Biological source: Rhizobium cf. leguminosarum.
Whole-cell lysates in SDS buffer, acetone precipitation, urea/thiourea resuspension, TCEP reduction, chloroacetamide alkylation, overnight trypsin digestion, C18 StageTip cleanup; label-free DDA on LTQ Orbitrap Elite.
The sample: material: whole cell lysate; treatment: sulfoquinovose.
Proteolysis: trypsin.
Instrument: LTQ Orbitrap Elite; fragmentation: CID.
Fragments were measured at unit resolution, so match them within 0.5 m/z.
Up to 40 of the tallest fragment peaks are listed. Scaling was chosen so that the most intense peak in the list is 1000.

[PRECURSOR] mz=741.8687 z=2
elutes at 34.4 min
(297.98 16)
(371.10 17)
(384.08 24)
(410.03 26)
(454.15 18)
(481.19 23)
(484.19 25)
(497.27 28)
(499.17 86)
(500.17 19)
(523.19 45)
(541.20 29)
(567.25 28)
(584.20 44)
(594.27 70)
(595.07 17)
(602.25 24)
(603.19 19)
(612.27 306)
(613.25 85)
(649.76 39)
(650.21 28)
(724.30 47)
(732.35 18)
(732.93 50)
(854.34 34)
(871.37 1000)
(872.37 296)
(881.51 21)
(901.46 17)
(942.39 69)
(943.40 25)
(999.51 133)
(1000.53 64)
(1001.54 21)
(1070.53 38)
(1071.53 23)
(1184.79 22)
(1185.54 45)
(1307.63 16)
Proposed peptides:
- ALLDAGAPGDNANQR [99%]
Mods: none | Theoretical neutral mass: 1481.7223 Da | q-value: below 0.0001
Annotated peaks:
| m/z | ion |
|---|---|
| 484.19 | b5 |
| 523.19 | b6-H2O |
| 541.20 | b6 |
| 594.27 | b7-H2O |
| 595.07 | b7-H2O M+1 |
| 602.25 | y5 |
| 612.27 | b7 |
| 613.25 | b7 M+1 |
| 649.76 | y13++ |
| 732.93 | prec-H2O++ |
| 854.34 | y8-NH3 |
| 871.37 | y8 |
| 872.37 | y8 M+1 |
| 881.51 | b10 |
| 942.39 | y9 |
| 943.40 | y9 M+1 |
| 999.51 | y10 |
| 1000.53 | y10 M+1 |
| 1070.53 | y11 |
| 1071.53 | y11 M+1 |
| 1185.54 | y12 |